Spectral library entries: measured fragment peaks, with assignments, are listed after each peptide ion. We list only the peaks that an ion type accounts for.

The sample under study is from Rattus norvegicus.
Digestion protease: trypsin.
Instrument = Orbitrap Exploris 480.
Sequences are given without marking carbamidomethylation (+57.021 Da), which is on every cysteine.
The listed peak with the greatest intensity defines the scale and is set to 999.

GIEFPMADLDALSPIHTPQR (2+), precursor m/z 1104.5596
[120.081,177] "immonium F"
[143.118,528] "a2"
[171.113,592] "b2"
[175.119,167] "y1"
[201.105,93] "int PM-28"
[201.123,78] "int LS"
[229.101,97] "int PM"
[229.118,97] "int DL"
[249.123,79] "int EF-28"
[277.118,93] "int EF"
[300.137,105] "int PMA"
[300.156,711] "b3"
[344.146,108] "int DLD"
[400.231,391] "y3"
[415.163,369] "int PMAD"
[501.279,257] "y4"
[638.341,190] "y5"
[643.277,220] "int PMADLD"
[848.473,600] "y7"
[872.444,89] "y16-18^2"
[881.453,392] "y16^2"
[935.504,683] "y8"
[954.990,193] "y17^2"
[1048.590,229] "y9"
[1119.627,504] "y10"
[1234.654,391] "y11"
[1347.729,334] "y12"
[1462.763,337] "y13"
[1533.802,353] "y14"
[1664.859,171] "y15"
[1761.893,999] "y16"
Estimated probability: 0.99